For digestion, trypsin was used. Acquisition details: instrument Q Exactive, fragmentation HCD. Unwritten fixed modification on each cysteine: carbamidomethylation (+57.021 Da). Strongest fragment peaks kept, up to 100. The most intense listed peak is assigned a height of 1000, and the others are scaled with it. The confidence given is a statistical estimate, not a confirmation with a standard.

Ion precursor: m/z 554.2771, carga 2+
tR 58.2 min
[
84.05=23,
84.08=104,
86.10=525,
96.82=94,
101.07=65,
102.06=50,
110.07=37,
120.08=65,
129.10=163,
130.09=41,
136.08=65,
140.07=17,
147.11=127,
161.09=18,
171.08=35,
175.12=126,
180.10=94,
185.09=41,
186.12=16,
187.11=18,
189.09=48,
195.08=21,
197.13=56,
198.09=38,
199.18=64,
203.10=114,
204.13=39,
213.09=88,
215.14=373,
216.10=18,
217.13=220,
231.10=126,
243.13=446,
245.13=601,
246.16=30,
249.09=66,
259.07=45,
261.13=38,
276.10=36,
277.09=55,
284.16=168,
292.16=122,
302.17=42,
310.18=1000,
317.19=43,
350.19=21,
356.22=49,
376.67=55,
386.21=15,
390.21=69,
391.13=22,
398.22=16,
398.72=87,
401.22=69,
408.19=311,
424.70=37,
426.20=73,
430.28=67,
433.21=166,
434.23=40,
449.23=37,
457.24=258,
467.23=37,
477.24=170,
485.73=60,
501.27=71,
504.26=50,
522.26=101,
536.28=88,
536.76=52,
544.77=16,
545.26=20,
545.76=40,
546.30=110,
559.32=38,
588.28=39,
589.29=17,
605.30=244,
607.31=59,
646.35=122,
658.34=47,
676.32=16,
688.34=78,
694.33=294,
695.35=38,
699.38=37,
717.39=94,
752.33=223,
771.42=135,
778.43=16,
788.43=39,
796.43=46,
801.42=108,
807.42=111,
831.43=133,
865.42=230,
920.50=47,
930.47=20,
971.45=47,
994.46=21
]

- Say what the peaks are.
  y1 (175.12), y3 (390.21), y4 (477.24), y5 (605.30), y6 (752.33), y6++ (376.67), y7 (865.42), y7++ (433.21), y8 (994.46), b2 (243.13), b3 (356.22), y5-NH3 (588.28), y6-CH4SO (688.34), y7-CH4SO (801.42), y7-CH4SO++ (401.22), y7-NH3++ (424.70), y8-CH4SO (930.47), a2 (215.14), p-NH3++ (545.76), imm(E-H2O) (84.05), imm(L/I) (86.10), imm(Q) (101.07), imm(E) (102.06)

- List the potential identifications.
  {"LELM(ox)QSSQR": "confident"}
Looks chimeric with: STLISGTSGTGK [z=2] - y1 (147.11), b2 (189.09), y2 (204.13), b3 (302.17), y5 (449.23), y7 (607.31), y8 (694.33), y9 (807.42)